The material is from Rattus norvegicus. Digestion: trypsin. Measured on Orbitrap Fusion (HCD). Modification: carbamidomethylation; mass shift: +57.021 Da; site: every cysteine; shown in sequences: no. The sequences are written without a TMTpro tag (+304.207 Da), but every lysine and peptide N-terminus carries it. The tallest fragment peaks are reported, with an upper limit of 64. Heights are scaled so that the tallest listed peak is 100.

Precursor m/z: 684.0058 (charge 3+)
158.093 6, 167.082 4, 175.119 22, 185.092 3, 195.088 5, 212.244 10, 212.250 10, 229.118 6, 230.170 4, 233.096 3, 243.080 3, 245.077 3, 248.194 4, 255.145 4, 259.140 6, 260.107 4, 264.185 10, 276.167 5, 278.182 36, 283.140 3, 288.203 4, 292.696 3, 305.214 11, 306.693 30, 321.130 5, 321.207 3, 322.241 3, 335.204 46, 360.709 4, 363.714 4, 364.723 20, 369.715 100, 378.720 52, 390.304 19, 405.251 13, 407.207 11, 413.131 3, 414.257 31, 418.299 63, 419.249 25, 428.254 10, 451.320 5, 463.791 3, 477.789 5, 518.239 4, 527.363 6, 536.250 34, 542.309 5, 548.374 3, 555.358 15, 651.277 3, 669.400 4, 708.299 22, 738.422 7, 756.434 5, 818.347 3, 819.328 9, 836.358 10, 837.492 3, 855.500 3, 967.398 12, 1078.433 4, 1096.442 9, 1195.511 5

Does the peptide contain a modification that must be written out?
None to report.

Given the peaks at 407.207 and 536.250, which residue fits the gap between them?
The observed gap, 129.043, agrees with the residue mass of glutamate (E), 129.043.

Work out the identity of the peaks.
175.12,y_1 +R
276.17,y_2 +T
407.21,y_3 +M
536.25,y_4 +E
651.28,y_5 +D
708.30,y_6 +G
836.36,y_7 +Q
967.40,y_8 +M
1096.44,y_9 +E
1195.51,y_10 +V
418.30,b_1 +I
555.36,b_2 +H
278.18,b_2^2+
306.69,b_3^2+ +G
669.40,b_4 +G
335.20,b_4^2+
756.43,b_5 +S
378.72,b_5^2+
855.50,b_6 +V
428.25,b_6^2+
477.79,b_7^2+ +V
542.31,b_8^2+ +E
158.09,y_1-NH3
259.14,y_2-NH3
518.24,y_4-H2O
818.35,y_7-H2O
819.33,y_7-NH3
1078.43,y_9-H2O
738.42,b_5-H2O
369.72,b_5-H2O^2+
837.49,b_6-H2O
419.25,b_6-H2O^2+
390.30,a_1
527.36,a_2
195.09,internal-HG
229.12,internal-VE
233.10,internal-MT
245.08,internal-DE
260.11,internal-MQ
305.21,tag ion

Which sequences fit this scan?
IHGGSVVEMQGDEMTR
Match probability: 99%
Alternative assignments: n/a

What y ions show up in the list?
y1, y2, y3, y4, y5, y6, y7, y8, y9 and y10.

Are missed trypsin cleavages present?
No, none.

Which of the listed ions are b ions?
b1, b2, b3, b4, b5, b6, b7 and b8.

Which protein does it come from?
Isocitrate dehydrogenase [NADP] cytoplasmic (Idh1, P41562), residues 5 to 20.